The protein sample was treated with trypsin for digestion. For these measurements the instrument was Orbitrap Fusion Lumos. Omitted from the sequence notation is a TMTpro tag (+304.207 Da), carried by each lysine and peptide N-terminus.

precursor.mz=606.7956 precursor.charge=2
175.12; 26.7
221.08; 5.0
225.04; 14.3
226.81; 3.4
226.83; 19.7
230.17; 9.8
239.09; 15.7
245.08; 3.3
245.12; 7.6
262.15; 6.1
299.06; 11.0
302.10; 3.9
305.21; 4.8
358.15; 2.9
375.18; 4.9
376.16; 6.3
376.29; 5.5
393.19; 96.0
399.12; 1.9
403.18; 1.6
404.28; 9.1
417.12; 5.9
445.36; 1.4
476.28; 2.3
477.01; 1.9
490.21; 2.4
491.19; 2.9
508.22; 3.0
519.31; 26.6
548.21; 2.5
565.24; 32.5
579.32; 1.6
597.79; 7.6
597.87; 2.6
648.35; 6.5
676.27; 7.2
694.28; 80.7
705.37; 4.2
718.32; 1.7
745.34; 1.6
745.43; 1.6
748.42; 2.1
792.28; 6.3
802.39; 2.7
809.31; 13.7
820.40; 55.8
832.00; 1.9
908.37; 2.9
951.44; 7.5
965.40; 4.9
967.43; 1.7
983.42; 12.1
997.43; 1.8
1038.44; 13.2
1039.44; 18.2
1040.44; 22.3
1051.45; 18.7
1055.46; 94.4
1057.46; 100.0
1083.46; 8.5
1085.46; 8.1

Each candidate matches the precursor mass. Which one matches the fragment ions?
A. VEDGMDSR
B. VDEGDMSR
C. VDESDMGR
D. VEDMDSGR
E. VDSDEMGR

Candidate B. The counts of b and y ions that match are 9 for A, 13 for B, 7 for C, 5 for D and 5 for E.

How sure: 0.99
Ion assignments: y3 393.19 | y6 694.28 | b5 820.40 | y5 565.24 | y1 175.12 | b2 519.31 | y7 809.31 | b1 404.28 | precursor-18(2+) 597.79 | y2-17 245.12 | b6 951.44 | y6-18 676.27 | b3 648.35 | y3-17 376.16 | y7-17 792.28 | y2 262.15 | internal-DEGD 417.12 | a1 376.29 | y3-18 375.18 | cleaved tag 305.21 | b4 705.37 | internal-DEG 302.10 | internal-DE 245.08 | y4 508.22 | y4-17 491.19 | b5-18 802.39 | y5-17 548.21 | y4-18 490.21